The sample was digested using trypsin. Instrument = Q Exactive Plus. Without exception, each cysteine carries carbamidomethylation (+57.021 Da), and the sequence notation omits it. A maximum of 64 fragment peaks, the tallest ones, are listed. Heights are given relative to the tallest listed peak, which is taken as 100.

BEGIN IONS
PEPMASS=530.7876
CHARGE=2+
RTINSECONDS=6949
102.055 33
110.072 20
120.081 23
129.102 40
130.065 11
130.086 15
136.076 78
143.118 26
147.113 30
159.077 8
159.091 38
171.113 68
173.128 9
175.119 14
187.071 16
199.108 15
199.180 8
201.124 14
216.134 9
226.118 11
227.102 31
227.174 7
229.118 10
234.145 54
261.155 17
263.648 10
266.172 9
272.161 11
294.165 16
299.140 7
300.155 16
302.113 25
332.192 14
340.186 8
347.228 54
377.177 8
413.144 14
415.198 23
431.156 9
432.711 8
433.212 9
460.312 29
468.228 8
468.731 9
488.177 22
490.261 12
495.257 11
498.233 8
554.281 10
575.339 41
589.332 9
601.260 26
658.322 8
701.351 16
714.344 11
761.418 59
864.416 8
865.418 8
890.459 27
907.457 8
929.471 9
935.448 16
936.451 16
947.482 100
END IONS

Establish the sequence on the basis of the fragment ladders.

Given a precursor m/z of 530.7876 and a charge of 2+, the neutral mass equals 1059.561 Da.

Take water plus a proton (19.018) as the start and read the y series from the C-terminus:
y1 147.113: +128.095 = K
y2 234.145: +87.032 = S
y3 347.228: +113.083 = L/I
y4 460.312: +113.084 = L/I
y5 575.339: +115.027 = D
y6 761.418: +186.079 = W
y7 890.459: +129.041 = E
y8 947.482: +57.023 = G
Difference between MH+ and the last y ion: 113.09 = L/I

Starting from a proton (1.007), the b series reads from the N-terminus:
b2 171.113: +170.106 = tentatively A + V, or G + L/I, order unknown
b3 300.155: +129.042 = E
b5 601.260: +301.105 = tentatively D + W, order unknown
b6 714.344: +113.084 = L/I
From the end of the b ladder to the whole peptide (MH+, less water): 328.21 = a gap, not read here

LGEWDILSK, calculated mass 1059.560 Da, is the peptide that was matched. The mass differences alone cannot distinguish L from I.

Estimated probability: 99%
Marked peaks: 947.482 is y8 | 171.113 is b2 | 761.418 is y6 | 347.228 is y3 | 234.145 is y2 | 575.339 is y5 | 129.102 is y1-H2O | 159.091 is immonium W | 102.055 is immonium E | 147.113 is y1 | 460.312 is y4 | 890.459 is y7 | 143.118 is a2 | 601.260 is b5 | 302.113 is int. WD | 415.198 is int. WDI | 488.177 is int. GEWD | 187.071 is int. GE | 300.155 is b3 | 130.086 is y1-NH3 | 201.124 is int. LS | 413.144 is int. EWD-H2O | 714.344 is b6 | 272.161 is a3 | 229.118 is int. DI | 431.156 is int. EWD | 929.471 is y8-H2O | 216.134 is y2-H2O | 173.128 is int. LS-CO | 468.228 is b4-H2O | 199.180 is int. IL-CO | 159.077 is int. GE-CO | 227.174 is int. IL